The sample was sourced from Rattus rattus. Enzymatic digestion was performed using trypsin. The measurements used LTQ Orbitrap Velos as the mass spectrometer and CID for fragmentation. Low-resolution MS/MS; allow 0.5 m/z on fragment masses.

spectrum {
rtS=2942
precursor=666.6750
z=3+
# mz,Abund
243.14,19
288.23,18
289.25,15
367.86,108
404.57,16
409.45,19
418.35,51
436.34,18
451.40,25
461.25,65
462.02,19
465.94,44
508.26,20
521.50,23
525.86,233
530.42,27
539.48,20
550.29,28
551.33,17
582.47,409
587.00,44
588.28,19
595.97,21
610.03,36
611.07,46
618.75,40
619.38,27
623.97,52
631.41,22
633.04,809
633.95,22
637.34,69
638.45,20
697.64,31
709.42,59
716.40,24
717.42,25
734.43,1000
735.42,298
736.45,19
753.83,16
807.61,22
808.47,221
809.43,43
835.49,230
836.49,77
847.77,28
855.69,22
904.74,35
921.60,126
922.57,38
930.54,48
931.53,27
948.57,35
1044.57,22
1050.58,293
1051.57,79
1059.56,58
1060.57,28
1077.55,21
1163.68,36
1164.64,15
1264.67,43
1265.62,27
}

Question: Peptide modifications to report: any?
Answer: Yes, record an iTRAQ 8-plex tag on the N-terminus.

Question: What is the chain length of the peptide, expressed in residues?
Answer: Residue count: 15.

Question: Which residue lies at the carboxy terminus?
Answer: That is arginine (R).

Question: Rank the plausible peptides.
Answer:
* (itraq8)-SSDDVIELTPSNFNR (0.99)

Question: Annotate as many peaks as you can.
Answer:
  734.43 y6
  633.04 b9 2+
  582.47 b8 2+
  735.42 y6 isotope
  1050.58 b7
  525.86 b7 2+
  835.49 y7
  808.47 b5
  921.60 b6
  367.86 y6 2+
  1051.57 b7 isotope
  836.49 y7 isotope
  637.34 y5
  709.42 b4
  1059.56 y9-H2O
  623.97 b9-H2O 2+
  930.54 y8-H2O
  809.43 b5 isotope
  1264.67 b9
  922.57 b6 isotope
  1163.68 b8
  948.57 y8
  550.29 y4
  619.38 y5-H2O
  1265.62 b9 isotope
  717.42 y6-NH3
  451.40 a2
  855.69 b13 2+
  595.97 y10 2+
  1077.55 y9
  539.48 y9 2+
  638.45 y5 isotope
  436.34 y3
  1164.64 b8 isotope

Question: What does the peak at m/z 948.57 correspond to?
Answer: For m/z 948.57, the assignment is y8: the last 8 residues (LTPSNFNR), charge 1+.